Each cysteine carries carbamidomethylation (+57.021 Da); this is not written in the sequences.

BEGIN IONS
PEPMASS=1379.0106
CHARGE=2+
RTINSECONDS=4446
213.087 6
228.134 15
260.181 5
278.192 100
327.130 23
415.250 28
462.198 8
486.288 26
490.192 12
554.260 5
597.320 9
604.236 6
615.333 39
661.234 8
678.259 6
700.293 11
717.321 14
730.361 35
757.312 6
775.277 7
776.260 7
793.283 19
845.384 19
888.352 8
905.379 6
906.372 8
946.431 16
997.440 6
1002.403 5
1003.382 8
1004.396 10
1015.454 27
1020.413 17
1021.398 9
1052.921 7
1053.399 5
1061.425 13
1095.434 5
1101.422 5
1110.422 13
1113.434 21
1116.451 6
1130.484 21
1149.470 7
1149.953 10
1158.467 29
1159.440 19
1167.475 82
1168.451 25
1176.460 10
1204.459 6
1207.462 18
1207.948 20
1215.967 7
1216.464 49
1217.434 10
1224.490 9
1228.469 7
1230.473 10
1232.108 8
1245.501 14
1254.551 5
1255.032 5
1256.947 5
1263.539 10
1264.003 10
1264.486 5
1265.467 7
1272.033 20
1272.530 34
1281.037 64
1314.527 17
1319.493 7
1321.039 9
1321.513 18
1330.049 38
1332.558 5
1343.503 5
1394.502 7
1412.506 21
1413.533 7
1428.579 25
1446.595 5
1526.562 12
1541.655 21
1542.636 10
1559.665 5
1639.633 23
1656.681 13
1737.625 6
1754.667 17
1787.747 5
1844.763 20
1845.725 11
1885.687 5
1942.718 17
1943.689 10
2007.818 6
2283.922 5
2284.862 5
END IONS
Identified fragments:
213.087: internal PD
228.134: b2
260.181: y2-H2O
278.192: y2
327.130: internal NPD
415.250: y3
486.288: y4
490.192: internal PDNY
554.260: b5
597.320: y5-H2O
615.333: y5
678.259: internal PDNYGM
700.293: b6-NH3
717.321: b6
730.361: y6
757.312: b7-NH3
845.384: y7
888.352: b8-NH3
905.379: b8
946.431: y8
1002.403: b9-H2O
1003.382: b9-NH3
1015.454: y9-H3PO4
1020.413: b9
1053.399: y18-H3PO4^2
1095.434: y9-H2O
1110.422: y19-H3PO4^2
1113.434: y9
1116.451: b10-NH3
1130.484: y10-H3PO4
1216.464: y21-H3PO4^2
1228.469: y10
1245.501: y11-H3PO4
1256.947: y21-NH3^2
1265.467: y21^2
1343.503: y11
1412.506: y12-H3PO4
1526.562: y13-H3PO4
1639.633: y14-H3PO4
1737.625: y14
1754.667: y15-H3PO4
1885.687: y16-H3PO4
1942.718: y17-H3PO4
Shortlist:
* INPDNYGMDLNS[+79.9663]DDS[+79.9663]TDDEAHPR[+6.0201] (very strong)
Calculated mass: 2756.0042 Da | Bonds covered: 15 of 22 | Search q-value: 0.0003 | Protein's organism: Homo sapiens | Observed mass: 2756.007 Da | Residues the ladder does not order: I1-N2, P3-N5, G7-M8, L10-S12, P22-R23

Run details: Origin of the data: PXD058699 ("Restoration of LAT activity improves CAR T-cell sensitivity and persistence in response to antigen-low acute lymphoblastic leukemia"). Sampled organism(s): Homo sapiens. The sample: strain: Jurkat (CD22BBz CAR clone) co-incubated with NALM6; material: cells; time: 15 min co-incubation; extract: phosphopeptides (TiO2 and Fe-NTA enrichment); fraction: high pH fraction 5. Enzyme used for proteolysis: trypsin. Fragmentation: HCD; instrument: Q Exactive HF-X.